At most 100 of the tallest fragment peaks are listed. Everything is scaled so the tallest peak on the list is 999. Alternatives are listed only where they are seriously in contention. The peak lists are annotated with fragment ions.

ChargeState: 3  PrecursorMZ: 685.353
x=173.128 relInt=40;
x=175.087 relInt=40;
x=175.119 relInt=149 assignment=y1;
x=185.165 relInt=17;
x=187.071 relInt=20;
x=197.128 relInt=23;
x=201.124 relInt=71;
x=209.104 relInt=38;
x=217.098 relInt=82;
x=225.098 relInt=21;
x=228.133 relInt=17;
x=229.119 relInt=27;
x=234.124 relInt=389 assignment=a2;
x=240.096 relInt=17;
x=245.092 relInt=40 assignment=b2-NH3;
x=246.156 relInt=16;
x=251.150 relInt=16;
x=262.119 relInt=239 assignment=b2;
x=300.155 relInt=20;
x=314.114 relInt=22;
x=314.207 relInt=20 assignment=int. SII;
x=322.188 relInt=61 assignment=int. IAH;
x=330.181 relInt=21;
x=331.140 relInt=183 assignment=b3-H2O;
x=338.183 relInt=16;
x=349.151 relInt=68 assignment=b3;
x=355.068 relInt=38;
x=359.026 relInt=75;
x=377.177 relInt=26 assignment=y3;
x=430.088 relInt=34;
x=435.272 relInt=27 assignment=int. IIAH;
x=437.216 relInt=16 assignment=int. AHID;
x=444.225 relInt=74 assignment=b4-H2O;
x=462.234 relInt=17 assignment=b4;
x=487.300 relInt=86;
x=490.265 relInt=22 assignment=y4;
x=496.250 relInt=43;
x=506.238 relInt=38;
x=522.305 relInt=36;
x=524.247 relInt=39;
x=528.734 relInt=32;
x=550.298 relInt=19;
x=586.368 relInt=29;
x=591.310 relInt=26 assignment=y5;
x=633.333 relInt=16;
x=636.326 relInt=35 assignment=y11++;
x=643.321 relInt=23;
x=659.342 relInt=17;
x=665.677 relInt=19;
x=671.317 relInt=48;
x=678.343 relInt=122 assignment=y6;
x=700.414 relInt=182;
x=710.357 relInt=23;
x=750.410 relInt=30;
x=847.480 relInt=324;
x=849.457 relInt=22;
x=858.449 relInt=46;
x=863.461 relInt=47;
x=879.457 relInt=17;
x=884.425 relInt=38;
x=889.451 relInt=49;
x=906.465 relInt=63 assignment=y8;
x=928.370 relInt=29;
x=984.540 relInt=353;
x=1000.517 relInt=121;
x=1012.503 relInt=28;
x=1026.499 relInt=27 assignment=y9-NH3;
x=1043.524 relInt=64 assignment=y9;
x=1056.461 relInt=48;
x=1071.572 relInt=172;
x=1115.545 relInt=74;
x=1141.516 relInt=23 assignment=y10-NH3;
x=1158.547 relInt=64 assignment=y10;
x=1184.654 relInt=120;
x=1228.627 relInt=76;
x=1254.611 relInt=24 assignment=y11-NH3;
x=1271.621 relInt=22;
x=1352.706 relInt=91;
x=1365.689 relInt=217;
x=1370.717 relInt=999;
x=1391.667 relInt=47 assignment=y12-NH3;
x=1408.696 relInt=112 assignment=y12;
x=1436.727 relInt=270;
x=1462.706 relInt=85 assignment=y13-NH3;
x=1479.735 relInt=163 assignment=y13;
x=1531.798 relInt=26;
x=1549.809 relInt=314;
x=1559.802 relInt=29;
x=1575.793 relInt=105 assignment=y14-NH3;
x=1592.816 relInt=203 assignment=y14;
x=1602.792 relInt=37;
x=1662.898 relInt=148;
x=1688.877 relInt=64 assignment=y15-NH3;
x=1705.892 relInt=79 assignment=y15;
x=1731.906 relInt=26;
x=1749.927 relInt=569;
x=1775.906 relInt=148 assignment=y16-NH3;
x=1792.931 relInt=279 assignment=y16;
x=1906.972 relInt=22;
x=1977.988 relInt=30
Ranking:
#1 NFSIIAHIDHGK(+43.01)STLSDR: 90%
Chemical formula: C88H140N28O29
Bond coverage: 14 of 17
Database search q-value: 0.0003

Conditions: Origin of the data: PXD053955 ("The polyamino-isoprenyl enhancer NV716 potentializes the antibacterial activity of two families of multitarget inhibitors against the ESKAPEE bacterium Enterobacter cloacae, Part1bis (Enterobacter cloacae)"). The sample originates from Enterobacter cloacae. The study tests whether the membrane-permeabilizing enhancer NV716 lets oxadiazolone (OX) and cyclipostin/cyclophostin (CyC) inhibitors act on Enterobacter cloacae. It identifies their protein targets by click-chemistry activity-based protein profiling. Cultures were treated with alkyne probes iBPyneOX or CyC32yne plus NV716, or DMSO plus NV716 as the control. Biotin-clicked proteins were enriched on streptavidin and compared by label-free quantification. The sample: strain: ATCC 23355; material: cell lysate; extract: streptavidin enrichment of click-labelled proteins. The proteins underwent trypsin digestion. Measured on Q Exactive Plus. The peak lists were processed by MaxQuant, which moves fragments of known charge to their 1+ m/z.